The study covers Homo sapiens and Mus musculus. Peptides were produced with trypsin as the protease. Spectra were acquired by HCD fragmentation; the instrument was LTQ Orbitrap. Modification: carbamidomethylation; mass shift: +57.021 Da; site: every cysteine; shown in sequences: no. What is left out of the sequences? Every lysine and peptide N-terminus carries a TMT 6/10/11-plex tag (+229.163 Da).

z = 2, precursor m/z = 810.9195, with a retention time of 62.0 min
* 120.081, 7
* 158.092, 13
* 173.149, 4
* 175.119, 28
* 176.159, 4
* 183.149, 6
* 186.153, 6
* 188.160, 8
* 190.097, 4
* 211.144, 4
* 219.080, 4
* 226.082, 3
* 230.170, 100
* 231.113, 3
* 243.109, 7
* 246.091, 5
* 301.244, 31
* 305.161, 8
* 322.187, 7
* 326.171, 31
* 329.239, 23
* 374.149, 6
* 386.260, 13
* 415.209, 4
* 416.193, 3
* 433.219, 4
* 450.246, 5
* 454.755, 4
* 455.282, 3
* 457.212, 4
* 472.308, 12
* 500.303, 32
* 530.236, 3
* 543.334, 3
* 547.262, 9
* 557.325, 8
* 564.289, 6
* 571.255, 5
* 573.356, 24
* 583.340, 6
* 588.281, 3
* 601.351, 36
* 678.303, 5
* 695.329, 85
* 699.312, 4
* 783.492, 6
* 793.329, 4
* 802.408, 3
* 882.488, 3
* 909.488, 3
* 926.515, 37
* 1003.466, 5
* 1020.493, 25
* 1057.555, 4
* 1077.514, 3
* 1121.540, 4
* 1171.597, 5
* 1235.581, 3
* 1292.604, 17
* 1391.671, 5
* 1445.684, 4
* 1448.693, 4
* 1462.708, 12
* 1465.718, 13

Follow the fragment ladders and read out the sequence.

The precursor has m/z 810.9195 and charge 2+, which gives a neutral mass of 1619.824 Da.

y-ion ladder, read starting at the C-terminus, from H2O plus a proton (19.018):
y1 175.119: +156.101 = R
y2 322.187: +147.068 = F
y3 450.246: +128.059 = Q
y4 564.289: +114.043 = N
y5 695.329: +131.040 = M
y? 1020.493: +325.164 = a gap that this step does not resolve
y? 1121.540: +101.047 = T
y? 1235.581: +114.041 = N
y? 1292.604: +57.023 = G
Spacing between the final y ion and MH+: 328.23 = V with the terminal +229.16

In the b series, reading runs from the N-terminus and begins at a proton (1.007):
b1 329.239: +328.232 = V with the terminal +229.16
b2 386.260: +57.021 = G
b3 500.303: +114.043 = N
b4 601.351: +101.048 = T
b? 926.515: +325.164 = a gap that this step does not resolve
b? 1057.555: +131.040 = M
b? 1171.597: +114.042 = N
Remainder from the last b ion to MH+ minus water: 431.22 = a gap that this step does not resolve

Result: VGNT{325.164}MNQFR, incomplete where a mass is shown.

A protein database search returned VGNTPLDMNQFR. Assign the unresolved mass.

325.164: PLD, 325.164 by calculation
The whole peptide comes to 1619.829 Da, against 1619.824 measured.

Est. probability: 0.99
Fragment matches: cleaved tag (230.170) | y5 (695.329) | b7 (926.515) | b4 (601.351) | b3 (500.303) | a1 (301.244) | int(PLD) (326.171) | y1 (175.119) | y8 (1020.493) | a4 (573.356) | b1 (329.239) | y11 (1292.604) | b2 (386.260) | y1-NH3 (158.092) | a3 (472.308) | y4-NH3 (547.262) | y2-NH3 (305.161) | y2 (322.187) | Imm-F (120.081) | int(NQ) (243.109) | b4-H2O (583.340) | int(MNQ) (374.149) | y4 (564.289) | int(PL-CO) (183.149) | b9 (1171.597) | int(PLDMN) (571.255) | y5-NH3 (678.303) | y3 (450.246) | y8-NH3 (1003.466) | int(MN) (246.091) | b8 (1057.555) | int(PLDM) (457.212) | y6-NH3 (793.329) | y3-NH3 (433.219) | int(PLDMNQ) (699.312) | y9 (1121.540) | int(PL) (211.144) | parent-NH3++ (802.408) | y10 (1235.581) | b7-NH3 (909.488)